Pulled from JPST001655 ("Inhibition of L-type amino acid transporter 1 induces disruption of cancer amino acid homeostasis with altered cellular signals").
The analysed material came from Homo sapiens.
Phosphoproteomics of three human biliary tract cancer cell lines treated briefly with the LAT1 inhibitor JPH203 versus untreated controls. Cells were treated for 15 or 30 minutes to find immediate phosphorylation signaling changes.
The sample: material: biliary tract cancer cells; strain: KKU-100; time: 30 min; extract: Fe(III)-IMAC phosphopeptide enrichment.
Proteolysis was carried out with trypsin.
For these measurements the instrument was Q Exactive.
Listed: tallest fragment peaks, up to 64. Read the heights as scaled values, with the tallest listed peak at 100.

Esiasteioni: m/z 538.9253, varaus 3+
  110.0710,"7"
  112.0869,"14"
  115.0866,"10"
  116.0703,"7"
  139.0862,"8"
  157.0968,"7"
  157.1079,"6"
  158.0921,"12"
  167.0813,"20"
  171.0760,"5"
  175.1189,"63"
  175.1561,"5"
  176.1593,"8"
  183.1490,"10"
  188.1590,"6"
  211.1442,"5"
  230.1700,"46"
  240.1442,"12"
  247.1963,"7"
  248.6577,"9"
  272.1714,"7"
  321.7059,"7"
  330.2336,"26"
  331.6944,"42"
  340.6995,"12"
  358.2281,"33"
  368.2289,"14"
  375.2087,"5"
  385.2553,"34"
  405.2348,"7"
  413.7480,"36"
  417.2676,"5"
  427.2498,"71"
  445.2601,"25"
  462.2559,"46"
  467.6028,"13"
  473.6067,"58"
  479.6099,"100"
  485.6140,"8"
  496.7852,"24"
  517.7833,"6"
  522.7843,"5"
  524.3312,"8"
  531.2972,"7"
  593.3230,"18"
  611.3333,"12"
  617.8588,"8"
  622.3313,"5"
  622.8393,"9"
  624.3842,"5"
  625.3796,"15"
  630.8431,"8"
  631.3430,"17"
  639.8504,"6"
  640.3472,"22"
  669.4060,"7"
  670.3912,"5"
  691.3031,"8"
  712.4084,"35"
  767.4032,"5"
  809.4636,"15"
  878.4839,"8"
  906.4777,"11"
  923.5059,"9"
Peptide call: [TMT6plex]-QS[Phospho]PS[Phospho]PSTRPIR
Est. probability: 99%
Modifications: a TMT 6/10/11-plex tag on the N-terminus, phosphorylation on S2 and phosphorylation on S4 | Theoretical neutral mass: 1613.7531 Da | Share of listed intensity explained: 43% | Backbone bonds with an ion: 5 of 10 | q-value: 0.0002 | From protein: Serine/arginine repetitive matrix protein 1 (SRRM1, Q8IYB3) | Protein's organism: Homo sapiens | Observed mass: 1613.754 Da
Fragment assignments:
175.1189	y1 +R
385.2553	y3 +PI
321.7059	y5 2+ +TR
413.7480	y7 2+ +PS
358.2281	b1 +[TMT6plex]-Q
157.1079	y1-H2O
158.0921	y1-NH3
368.2289	y3-NH3
524.3312	y4-NH3
625.3796	y5-NH3
712.4084	y6-NH3
809.4636	y7-NH3
405.2348	y7-NH3 2+
496.7852	y9-H3PO4 2+
427.2498	b2-H3PO4
691.3031	b4-H3PO4
330.2336	a1
112.0869	Imm-R-NH3
230.1700	cleaved tag